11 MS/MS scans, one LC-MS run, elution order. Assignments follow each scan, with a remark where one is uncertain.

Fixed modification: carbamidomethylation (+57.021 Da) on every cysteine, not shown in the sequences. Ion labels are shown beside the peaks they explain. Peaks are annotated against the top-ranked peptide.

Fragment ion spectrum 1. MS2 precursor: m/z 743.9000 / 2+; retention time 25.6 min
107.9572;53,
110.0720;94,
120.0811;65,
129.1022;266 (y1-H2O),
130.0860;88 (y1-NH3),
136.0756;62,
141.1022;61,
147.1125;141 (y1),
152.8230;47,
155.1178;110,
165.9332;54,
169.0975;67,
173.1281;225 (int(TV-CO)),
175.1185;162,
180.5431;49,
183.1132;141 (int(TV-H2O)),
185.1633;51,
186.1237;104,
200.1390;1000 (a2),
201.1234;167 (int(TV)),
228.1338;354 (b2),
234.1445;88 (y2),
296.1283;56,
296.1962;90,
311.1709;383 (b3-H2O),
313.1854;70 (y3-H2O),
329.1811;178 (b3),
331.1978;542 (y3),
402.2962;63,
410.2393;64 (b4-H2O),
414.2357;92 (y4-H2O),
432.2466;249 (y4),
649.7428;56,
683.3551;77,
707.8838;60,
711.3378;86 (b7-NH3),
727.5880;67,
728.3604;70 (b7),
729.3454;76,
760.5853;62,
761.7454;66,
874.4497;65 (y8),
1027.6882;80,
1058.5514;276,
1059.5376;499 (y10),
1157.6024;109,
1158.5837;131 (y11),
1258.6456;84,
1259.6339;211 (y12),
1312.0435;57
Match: NITVGQN[+0.9840]DIVTPSK
Estimated probability: 80%
Runners-up: NITVGQNDIVTPSK via the M+1 peak (prob. 5%)
The extra dalton could be deamidation or an isotope peak.

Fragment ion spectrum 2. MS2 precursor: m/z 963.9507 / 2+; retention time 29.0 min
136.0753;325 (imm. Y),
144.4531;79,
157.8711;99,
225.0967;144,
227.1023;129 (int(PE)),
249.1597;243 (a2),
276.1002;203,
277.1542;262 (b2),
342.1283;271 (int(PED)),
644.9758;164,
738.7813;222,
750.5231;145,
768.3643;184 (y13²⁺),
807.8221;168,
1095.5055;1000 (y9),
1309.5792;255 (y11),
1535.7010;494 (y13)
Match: YLNPEDVPAEEVEHER via the M+1 peak
Estimated probability: 85%
Runners-up: none in contention
Chemical formula: C83H124N22O31; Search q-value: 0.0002; Order taken from the database: Y1-L2, P4-E5, D6-V7, P8-R16

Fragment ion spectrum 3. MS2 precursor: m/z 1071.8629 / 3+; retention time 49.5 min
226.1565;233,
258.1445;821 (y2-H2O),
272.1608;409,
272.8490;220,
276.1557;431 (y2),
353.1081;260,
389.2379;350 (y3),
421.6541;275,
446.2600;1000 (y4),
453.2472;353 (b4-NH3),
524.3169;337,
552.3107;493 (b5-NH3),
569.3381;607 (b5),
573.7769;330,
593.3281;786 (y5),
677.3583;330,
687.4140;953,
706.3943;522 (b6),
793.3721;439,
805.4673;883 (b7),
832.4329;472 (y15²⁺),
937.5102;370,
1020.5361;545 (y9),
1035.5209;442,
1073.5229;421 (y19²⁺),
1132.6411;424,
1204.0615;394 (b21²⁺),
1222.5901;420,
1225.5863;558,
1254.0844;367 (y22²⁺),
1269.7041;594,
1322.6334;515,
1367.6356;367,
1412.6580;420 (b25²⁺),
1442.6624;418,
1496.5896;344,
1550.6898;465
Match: KNNLVHVM[+15.9949]DGYFDQGAHHLN[+0.9840]VNVFGIEK via the M+1 peak
Estimated probability: 45%
Runners-up: KNNLVHVM[+15.9949]DGYFDQ[+0.9840]GAHHLNVNVFGIEK via the M+1 peak (prob. 25%); KNNLVHVM[+15.9949]DGYFDQGAHHLNVN[+0.9840]VFGIEK via the M+1 peak (prob. 15%)

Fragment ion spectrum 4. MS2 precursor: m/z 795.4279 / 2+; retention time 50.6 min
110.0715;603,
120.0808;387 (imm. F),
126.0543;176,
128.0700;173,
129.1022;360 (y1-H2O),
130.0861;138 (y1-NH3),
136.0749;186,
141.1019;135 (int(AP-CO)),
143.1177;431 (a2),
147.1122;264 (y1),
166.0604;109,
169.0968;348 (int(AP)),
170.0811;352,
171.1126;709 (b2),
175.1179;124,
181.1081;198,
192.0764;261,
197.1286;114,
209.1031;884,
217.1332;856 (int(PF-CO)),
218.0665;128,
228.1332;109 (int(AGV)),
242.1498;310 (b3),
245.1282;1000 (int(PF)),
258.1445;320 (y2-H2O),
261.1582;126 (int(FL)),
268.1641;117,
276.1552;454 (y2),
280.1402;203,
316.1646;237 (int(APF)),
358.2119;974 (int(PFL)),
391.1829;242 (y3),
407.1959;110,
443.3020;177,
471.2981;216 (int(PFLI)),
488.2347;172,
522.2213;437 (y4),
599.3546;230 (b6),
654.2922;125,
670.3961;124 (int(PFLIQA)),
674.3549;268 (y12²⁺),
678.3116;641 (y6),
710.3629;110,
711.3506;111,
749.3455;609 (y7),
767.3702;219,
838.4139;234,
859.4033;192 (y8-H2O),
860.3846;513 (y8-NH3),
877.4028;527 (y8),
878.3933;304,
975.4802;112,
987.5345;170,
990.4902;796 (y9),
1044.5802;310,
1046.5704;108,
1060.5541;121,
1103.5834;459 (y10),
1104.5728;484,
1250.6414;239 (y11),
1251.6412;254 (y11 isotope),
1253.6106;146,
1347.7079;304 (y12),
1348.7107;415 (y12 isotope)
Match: GIAPFLIQAGVMDEK via the M+1 peak
Estimated probability: 99%
Runners-up: none in contention
Chemical formula: C72H117N17O21S; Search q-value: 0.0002; Order taken from the database: G1-I2, G10-V11

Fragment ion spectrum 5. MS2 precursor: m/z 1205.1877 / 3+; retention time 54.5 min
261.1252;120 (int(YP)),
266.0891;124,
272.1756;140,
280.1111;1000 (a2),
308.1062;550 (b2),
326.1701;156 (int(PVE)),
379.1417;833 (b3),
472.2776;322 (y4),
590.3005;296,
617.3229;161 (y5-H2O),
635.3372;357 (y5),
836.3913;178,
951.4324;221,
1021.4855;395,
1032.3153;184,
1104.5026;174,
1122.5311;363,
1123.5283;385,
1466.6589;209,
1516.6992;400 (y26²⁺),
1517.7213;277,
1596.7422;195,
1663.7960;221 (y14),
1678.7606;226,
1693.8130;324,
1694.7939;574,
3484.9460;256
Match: CFASDTAM[+15.9949]ECTTEAVQMFGGYGYIRDYPVEK via the M+1 peak
Estimated probability: 35%
Runners-up: CFASDTAMECTTEAVQM[+15.9949]FGGYGYIRDYPVEK via the M+1 peak (prob. 20%)
These differ only in where the modification sits.

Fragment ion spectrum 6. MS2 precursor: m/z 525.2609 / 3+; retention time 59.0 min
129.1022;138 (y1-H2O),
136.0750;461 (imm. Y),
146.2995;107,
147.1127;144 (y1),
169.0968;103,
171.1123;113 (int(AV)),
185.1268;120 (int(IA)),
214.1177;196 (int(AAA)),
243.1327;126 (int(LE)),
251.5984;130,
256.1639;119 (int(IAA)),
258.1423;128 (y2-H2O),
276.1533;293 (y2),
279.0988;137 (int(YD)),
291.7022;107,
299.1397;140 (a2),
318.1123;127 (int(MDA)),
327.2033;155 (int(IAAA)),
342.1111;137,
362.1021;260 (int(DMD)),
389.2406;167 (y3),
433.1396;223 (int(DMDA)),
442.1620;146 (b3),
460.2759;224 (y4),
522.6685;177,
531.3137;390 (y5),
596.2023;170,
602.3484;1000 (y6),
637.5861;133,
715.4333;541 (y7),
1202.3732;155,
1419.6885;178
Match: YYDMDAVIAAALEK via the M+1 peak
Estimated probability: 99%
Runners-up: none in contention
Chemical formula: C71H109N15O23S; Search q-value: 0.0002; Order taken from the database: Y1-D3, M4-V7

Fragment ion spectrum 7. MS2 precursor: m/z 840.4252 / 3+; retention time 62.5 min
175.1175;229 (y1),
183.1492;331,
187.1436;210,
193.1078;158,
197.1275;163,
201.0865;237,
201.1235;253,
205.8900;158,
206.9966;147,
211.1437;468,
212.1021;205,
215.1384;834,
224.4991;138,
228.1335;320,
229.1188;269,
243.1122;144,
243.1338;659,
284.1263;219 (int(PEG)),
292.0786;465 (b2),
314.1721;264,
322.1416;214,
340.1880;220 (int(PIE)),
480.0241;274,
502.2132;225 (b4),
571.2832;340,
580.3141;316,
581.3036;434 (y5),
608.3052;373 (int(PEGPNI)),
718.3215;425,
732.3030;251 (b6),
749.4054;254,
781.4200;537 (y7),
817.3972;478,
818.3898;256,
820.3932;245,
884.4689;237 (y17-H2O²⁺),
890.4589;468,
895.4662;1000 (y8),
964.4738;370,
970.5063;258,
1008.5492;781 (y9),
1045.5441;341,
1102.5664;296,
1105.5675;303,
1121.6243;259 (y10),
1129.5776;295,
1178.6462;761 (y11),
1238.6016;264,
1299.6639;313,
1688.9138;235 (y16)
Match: MCPIETPEGPNIGLINSLATYAR via the M+2 peak
Estimated probability: 98%
Runners-up: none in contention
Chemical formula: C109H177N29O35S2; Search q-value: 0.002; Order taken from the database: M1-C2, P3-I4, E5-T6, E8-I12, S17-L18, A19-A22

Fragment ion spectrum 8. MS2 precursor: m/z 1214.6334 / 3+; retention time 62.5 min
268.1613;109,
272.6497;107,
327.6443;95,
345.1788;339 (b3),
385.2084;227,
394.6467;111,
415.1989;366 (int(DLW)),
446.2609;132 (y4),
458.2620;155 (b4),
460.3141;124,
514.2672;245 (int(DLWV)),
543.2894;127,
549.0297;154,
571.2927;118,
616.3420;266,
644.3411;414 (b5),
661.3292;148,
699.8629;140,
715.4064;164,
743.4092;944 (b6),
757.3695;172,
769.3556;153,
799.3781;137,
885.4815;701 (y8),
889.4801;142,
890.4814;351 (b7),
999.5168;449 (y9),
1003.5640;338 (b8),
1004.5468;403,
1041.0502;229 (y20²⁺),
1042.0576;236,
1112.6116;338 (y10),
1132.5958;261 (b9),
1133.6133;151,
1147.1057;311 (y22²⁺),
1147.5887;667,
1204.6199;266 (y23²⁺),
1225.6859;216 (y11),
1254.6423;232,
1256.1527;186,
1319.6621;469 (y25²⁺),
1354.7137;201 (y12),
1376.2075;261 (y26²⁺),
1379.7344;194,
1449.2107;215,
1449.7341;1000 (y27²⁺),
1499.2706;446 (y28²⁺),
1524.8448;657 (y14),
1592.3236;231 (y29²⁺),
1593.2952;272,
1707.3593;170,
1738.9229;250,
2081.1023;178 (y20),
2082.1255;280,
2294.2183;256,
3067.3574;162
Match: TKDLWVFIETN[+0.9840]PDGSAQNVGLELLNPGRELADK via the M+1 peak
Estimated probability: 65%
Runners-up: TKDLWVFIETNPDGSAQN[+0.9840]VGLELLNPGRELADK via the M+1 peak (prob. 20%)

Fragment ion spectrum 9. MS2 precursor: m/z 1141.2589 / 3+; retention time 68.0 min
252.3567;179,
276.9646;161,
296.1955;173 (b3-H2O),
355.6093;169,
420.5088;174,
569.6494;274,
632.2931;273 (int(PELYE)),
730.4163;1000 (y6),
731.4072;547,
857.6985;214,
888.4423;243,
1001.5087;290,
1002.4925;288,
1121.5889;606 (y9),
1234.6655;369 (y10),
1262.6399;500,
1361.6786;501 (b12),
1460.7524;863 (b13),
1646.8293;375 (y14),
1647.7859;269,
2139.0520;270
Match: ISLFCNVDKNAVVSNLDAPELYEVPLMLEK via the M+1 peak
Estimated probability: 55%
Runners-up: none in contention

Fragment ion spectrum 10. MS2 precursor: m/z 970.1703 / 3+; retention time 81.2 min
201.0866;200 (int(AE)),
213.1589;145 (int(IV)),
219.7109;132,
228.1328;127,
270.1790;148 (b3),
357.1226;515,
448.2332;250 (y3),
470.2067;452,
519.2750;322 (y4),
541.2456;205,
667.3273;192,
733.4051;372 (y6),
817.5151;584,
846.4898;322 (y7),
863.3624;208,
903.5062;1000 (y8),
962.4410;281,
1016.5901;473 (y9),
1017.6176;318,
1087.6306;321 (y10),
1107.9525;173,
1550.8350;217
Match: GIVIANTGGYCDDAVAELAIGLTLACLR via the M+2 peak
Estimated probability: 85%
Runners-up: none in contention
Chemical formula: C125H208N34O41S2; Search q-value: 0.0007; Order taken from the database: G1-V3, I4-L18, T23-L24, C26-R28

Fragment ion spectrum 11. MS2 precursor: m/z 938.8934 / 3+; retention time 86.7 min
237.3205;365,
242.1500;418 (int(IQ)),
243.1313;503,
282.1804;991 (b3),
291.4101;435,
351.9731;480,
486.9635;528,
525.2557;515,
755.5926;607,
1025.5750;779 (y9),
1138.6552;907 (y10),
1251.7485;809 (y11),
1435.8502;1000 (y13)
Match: APLIQAQLVETTILAIINHQTLIATK via the M+1 peak
Estimated probability: 60%
Runners-up: none in contention

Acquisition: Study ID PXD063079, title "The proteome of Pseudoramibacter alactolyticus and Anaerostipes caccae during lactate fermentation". Species in the dataset: Anaerostipes caccae and Pseudoramibacter alactolyticus. Proteomics of the chain-elongating bacteria Pseudoramibacter alactolyticus and Anaerostipes caccae grown on lactate with added acetate. For P. alactolyticus, the effect of leaving out acetate on the soluble proteome was also tested by comparing cultures grown on lactate with and without acetate. Experimental condition: material: cells; time: mid-exponential phase. Digestion protease: trypsin. Data were collected with HCD fragmentation on Q Exactive.